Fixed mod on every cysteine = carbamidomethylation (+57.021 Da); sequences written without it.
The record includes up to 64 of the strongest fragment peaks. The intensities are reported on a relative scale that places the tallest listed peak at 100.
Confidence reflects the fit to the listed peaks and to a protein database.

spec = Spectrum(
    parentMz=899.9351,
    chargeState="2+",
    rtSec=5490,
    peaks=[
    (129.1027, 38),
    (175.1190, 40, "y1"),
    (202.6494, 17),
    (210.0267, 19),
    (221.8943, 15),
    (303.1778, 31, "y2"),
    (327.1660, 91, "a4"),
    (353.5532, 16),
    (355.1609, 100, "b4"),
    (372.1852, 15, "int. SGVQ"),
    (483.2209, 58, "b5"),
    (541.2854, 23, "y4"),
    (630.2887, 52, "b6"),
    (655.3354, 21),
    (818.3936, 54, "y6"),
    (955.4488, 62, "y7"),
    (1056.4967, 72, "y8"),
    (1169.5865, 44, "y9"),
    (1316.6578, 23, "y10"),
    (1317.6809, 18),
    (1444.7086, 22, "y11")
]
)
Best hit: [Gln->pyro-Glu]-QSGVQFLTHYNTHQR
Probability correct: 99%
Bond coverage: 9 of 14 | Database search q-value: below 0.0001 | Protein's organism: Leishmania tarentolae

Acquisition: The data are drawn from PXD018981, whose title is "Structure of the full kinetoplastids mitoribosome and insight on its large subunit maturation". The study covers Leishmania tarentolae and Trypanosoma cruzi cruzi. The digesting enzyme was trypsin. The peptides were measured on Q Exactive.